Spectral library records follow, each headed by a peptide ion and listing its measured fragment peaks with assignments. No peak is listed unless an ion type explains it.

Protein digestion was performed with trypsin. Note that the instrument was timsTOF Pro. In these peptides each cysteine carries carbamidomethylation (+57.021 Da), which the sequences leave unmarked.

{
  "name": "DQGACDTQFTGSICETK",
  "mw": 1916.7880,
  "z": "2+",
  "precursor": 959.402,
  "mz": [244.094, 284.088, 301.114, 377.199, 505.174, 515.155, 519.224, 537.232, 647.210, 650.317, 730.240, 737.348, 748.258, 794.370, 809.349, 809.851, 858.303, 876.316, 895.417, 901.891, 950.378, 1005.376, 1023.387, 1042.483, 1106.419, 1124.438, 1170.544, 1271.583, 1363.565, 1381.580, 1386.616, 1546.668, 1656.694, 1674.709, 1917.789],
  "h": [2, 2, 3, 3, 5, 2, 6, 26, 6, 19, 3, 11, 13, 38, 2, 4, 7, 8, 43, 4, 8, 6, 9, 39, 2, 4, 19, 9, 4, 4, 10, 9, 10, 12, 100],
  "assignment": ["b2", "b3-NH3", "b3", "y3", "internal CDTQ", "b5-NH3", "y4-H2O", "y4", "b6", "y5", "b7-H2O", "y6", "b7", "y7", "y14²⁺", "y14²⁺ 13C", "b8-H2O", "b8", "y8", "y16²⁺", "precursor-H2O²⁺", "b9-H2O", "b9", "y9", "b10-H2O", "b10", "y10", "y11", "b13-H2O", "b13", "y12", "y13", "y15-H2O", "y15", "precursor"]
}
Match probability: 99%

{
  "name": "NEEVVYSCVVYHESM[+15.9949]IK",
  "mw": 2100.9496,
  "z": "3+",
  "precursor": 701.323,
  "mz": [328.190, 347.138, 354.139, 446.206, 462.220, 623.310, 757.342, 760.373, 806.876, 859.429, 865.404, 923.426, 958.505, 963.402, 985.953, 1022.511, 1121.570, 1217.597, 1368.636, 1531.689, 1566.767, 1630.767],
  "h": [22, 7, 6, 6, 7, 6, 7, 33, 7, 25, 8, 56, 8, 8, 10, 9, 16, 7, 33, 100, 34, 74],
  "assignment": ["internal EVV", "internal SCV", "internal HES", "internal SCVV", "y7²⁺", "y5", "y12-H2O²⁺", "y6", "y13-H2O²⁺", "y7-CH4SO", "y14²⁺", "y7", "y8-CH4SO", "b8-H2O", "y16-NH3²⁺", "y8", "y9", "y10-CH4SO", "y11", "y12", "y13-CH4SO", "y13"]
}
Match probability: 99%